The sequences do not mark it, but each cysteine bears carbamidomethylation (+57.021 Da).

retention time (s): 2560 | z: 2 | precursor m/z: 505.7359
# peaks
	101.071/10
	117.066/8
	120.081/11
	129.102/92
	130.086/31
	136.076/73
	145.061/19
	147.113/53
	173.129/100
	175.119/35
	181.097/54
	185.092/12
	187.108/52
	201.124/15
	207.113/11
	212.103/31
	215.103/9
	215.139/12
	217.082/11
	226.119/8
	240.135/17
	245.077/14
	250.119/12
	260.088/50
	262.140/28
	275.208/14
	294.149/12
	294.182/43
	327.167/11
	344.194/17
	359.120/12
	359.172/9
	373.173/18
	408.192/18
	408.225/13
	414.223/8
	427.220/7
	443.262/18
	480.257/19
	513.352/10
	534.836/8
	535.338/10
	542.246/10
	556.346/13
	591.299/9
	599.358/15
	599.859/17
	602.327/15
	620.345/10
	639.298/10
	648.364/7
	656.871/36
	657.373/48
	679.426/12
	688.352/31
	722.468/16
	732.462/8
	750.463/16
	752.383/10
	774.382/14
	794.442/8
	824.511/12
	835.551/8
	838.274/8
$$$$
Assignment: SGDMLVNM[+15.9949]K
Estimated probability: 0.90
Modifications: oxidation on M8
Molecular formula: C40H71N11O15S2
Theoretical neutral mass: 1009.4573 Da
Error: -0.0 ppm
Backbone bonds with an ion: 6 of 8
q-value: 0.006
From protein: Lipoprotein (HMPREF0397_0888, D5RCF3)
Protein positions: 47-55
Taxon: Fusobacterium nucleatum
Observed mass: 1009.457 Da
Residues whose order the peaks leave open: S1-G2, L5-V6
Ion assignments: 147.113: y1, 294.149: y2, 408.192: y3, 620.345: y5, 145.061: b2, 260.088: b3, 129.102: y1-H2O, 130.086: y1-NH3, 344.194: y3-CH4SO, 443.262: y4-CH4SO, 556.346: y5-CH4SO, 117.066: a2

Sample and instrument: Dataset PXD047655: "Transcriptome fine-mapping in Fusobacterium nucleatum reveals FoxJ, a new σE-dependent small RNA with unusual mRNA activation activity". Biological source: Fusobacterium nucleatum subsp. nucleatum ATCC 23726. Sample conditions: strain: ATCC 23726; material: cells; genome: NZ_CP028109.1. Proteolysis: trypsin. How were the spectra acquired? On Orbitrap Fusion, using HCD.